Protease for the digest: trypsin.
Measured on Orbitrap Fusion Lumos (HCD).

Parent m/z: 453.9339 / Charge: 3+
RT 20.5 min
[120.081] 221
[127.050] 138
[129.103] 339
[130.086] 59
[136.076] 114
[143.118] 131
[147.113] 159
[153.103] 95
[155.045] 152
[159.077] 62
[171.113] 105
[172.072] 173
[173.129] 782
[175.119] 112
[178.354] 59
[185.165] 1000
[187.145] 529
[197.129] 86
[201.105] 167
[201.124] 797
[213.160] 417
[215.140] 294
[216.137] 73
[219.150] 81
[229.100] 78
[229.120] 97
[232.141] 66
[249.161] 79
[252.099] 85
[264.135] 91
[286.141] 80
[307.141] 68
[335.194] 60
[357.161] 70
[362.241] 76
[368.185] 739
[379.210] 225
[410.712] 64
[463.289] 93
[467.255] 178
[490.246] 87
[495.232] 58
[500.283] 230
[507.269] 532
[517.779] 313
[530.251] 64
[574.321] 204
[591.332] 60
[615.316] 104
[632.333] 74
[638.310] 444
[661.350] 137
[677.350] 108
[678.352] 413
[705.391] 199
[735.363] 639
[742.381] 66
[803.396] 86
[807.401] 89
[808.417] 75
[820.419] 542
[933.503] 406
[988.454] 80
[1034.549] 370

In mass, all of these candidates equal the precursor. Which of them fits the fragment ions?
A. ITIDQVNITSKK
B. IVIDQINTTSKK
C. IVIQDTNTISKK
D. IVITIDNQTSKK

Option D.

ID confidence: confident, 99%
Fragment annotation: 147.113 (y1), 362.241 (y3), 463.289 (y4), 705.391 (y6), 820.419 (y7), 410.712 (y7²⁺), 933.503 (y8), 467.255 (y8²⁺), 1034.549 (y9), 517.779 (y9²⁺), 574.321 (y10²⁺), 213.160 (b2), 129.103 (y1-H2O), 130.086 (y1-NH3), 803.396 (y7-NH3), 185.165 (a2)
Likely co-fragmented peptide: GNPMQFGR [z=2] - 172.072 (b2), 175.119 (y1), 232.141 (y2), 379.210 (y3), 507.269 (y4), 638.310 (y5), 735.363 (y6)